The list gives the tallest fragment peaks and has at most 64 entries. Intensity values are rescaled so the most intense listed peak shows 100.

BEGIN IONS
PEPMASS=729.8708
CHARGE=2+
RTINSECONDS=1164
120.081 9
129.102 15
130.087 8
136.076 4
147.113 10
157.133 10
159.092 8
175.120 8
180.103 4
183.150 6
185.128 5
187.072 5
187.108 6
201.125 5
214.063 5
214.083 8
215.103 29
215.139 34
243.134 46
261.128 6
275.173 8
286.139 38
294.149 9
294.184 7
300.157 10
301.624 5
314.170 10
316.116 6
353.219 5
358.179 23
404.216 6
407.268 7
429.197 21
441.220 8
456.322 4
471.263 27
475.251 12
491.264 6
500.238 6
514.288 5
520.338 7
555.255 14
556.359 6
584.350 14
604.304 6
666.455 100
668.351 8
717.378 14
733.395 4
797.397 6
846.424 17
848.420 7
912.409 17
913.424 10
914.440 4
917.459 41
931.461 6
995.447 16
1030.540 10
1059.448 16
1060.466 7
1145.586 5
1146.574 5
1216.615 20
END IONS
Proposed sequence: LEADIAELEAEGAK
ID confidence: tentative, 50%
Next best: LEADLAELEAEGAK (tentative, 50%)
Leucine and isoleucine cannot be told apart here.
Interpreted peaks for the leading candidate:
- 243.134: b2
- 917.459: y9
- 215.139: a2
- 429.197: b4
- 1216.615: y12
- 846.424: y8
- 129.102: y1-H2O
- 717.378: y7
- 475.251: y5
- 300.157: int. ADI
- 314.170: b3
- 147.113: y1
- 1030.540: y10
- 275.173: y3
- 130.087: y1-NH3
- 604.304: y6
- 404.216: y4
- 316.116: int. EAD
- 201.125: y2-NH3
- 1145.586: y11
Another precursor seems to contribute: VDALM(+15.99)DEINFM(+15.99)K, charge 2, m/z 729.34; its peaks: b2 215.103, b3 286.139, y2 294.149, y3 441.220, y7 912.409, y8 1059.448

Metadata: The protease used was trypsin. MS2 spectra: HCD, acquired on Q Exactive HF.